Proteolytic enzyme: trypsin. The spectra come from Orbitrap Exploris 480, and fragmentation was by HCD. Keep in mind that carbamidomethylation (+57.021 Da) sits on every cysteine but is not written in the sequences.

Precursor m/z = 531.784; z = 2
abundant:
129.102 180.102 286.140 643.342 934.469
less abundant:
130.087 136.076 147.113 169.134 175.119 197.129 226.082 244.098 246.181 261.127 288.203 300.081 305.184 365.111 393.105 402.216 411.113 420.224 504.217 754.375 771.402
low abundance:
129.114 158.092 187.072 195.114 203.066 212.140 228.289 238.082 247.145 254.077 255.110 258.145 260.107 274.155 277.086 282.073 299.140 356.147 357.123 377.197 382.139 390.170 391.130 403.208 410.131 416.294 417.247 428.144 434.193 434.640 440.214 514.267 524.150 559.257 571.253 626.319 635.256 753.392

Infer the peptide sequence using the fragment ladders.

Precursor neutral mass is 1061.553 Da (m/z 531.784, charge state 2+).

y series, read from the C-terminus, beginning at water plus a proton (19.018):
y1 175.119: +156.101 = R
y2 288.203: +113.084 = L/I
y3 417.247: +129.044 = E
y5 643.342: +226.095 = maybe E + P; order not shown
y6 771.402: +128.060 = Q
y7 934.469: +163.067 = Y
Last y ion to whole peptide (MH+): 128.09 = K

What the steps support is KYQ[226.095 Da]ELR; they leave the rest open. L is written for L/I.

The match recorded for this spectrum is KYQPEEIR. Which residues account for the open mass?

226.095: PE, 226.095 by calculation
Peptide mass: 1061.551 Da (calculated).

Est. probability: 99%
Peaks accounted for:
129.114,imm. R
136.076,imm. Y
158.092,y1-NH3
175.119,y1
274.155,b2-H2O
288.203,y2
356.147,int(PEE)
377.197,y6-H2O++
402.216,b3-H2O
417.247,y3
420.224,b3
626.319,y5-NH3
643.342,y5
753.392,y6-H2O
754.375,y6-NH3
771.402,y6
934.469,y7